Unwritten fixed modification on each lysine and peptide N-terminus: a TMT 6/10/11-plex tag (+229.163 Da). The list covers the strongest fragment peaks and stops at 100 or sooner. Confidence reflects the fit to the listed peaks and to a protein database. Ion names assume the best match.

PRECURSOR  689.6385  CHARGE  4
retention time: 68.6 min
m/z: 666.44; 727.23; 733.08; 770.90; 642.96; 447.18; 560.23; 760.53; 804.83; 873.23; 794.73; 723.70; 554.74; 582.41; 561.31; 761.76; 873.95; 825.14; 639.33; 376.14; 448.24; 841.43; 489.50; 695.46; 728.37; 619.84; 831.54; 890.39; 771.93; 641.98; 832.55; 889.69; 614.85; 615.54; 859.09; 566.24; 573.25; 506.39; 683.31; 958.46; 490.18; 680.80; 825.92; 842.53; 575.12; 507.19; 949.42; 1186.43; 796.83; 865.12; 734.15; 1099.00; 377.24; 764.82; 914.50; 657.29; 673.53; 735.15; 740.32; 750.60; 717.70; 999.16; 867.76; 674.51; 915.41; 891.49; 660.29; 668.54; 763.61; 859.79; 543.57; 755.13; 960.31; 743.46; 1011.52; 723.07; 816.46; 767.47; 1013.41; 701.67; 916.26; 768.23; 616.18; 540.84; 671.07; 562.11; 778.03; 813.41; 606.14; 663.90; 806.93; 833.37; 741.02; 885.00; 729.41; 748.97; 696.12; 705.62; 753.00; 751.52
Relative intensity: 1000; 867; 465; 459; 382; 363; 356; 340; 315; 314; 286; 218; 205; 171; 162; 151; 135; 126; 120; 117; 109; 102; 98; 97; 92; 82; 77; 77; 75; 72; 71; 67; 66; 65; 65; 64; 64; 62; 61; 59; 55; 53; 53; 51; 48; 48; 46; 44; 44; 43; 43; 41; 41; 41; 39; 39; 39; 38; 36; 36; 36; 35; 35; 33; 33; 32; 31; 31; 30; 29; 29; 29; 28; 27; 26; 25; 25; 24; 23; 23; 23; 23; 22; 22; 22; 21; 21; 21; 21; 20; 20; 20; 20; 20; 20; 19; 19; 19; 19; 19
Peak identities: {"y1": 376.14, "y2": 447.18, "y3": 560.23, "y5": 760.53, "y6": 831.54, "y7": 914.50, "y8": 1011.52, "y11++": 695.46, "y13++": 825.14, "b6": 841.43, "b8++": 554.74, "b9++": 619.84, "b11++": 740.32, "b12++": 804.83, "b13++": 873.23, "b13+++": 582.41, "b18+++": 733.08, "y10++ or y15+++": 639.33, "y1 M+1": 377.24, "y2 M+1": 448.24, "y3 M+1": 561.31, "b6 M+1": 842.53}
Call: DGNVLLHEMQIQHPT(-h2o)ASLIAK
Conf.: highly likely
Other candidates: none in contention
Mods: dehydration on T15
From protein: T-complex protein 1 subunit zeta (CCT6A, P40227)
Species: Homo sapiens
Order not fixed by the main ion series: D1-L6, H7-E8, S17-L18

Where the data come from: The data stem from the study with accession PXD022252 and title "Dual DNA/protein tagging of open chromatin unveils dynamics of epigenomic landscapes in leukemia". The sample was obtained from Homo sapiens. Experimental condition: material: nuclear lysate; extract: streptavidin enrichment of biotin-tagged chromatin proteins. Proteolysis: trypsin. Which instrument and fragmentation? LTQ Orbitrap and CID. The fragment scans are low resolution (about ±0.5 m/z).